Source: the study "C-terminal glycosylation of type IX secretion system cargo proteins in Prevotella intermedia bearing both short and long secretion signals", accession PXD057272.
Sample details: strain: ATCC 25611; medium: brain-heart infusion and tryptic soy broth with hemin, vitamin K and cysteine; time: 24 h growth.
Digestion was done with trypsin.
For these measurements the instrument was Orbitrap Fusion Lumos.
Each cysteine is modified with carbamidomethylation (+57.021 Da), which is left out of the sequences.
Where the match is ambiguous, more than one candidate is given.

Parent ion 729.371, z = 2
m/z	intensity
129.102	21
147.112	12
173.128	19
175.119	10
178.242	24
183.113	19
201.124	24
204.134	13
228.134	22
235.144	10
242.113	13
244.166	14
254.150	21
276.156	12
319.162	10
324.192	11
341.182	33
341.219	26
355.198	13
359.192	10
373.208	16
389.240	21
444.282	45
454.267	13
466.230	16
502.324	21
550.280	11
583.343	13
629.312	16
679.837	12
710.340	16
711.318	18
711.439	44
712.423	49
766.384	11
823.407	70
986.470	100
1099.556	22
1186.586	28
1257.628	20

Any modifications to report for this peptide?
Nope.

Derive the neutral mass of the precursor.
That works out to 1456.727 Da: (m/z − 1.00728) × 2.

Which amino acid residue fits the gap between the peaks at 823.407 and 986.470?
Gap of 163.063 observed, consistent with residue mass 163.063 for tyrosine (Y).

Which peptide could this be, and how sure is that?
1. VTASIYGGENRYK: very strong

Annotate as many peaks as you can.
129.102 [y1-H2O] | 147.112 [y1] | 173.128 [a2] | 183.113 [b2-H2O] | 201.124 [b2] | 244.166 [a3] | 254.150 [b3-H2O] | 341.182 [b4-H2O] | 359.192 [b4] | 373.208 [internal TASI] | 454.267 [b5-H2O] | 550.280 [y9++] | 629.312 [y11++] | 679.837 [y12++] | 766.384 [y6] | 823.407 [y7] | 986.470 [y8] | 1099.556 [y9] | 1186.586 [y10] | 1257.628 [y11]

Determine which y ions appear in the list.
y1, y6, y7, y8, y9, y10, y11 and y12.

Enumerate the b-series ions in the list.
b2 and b4.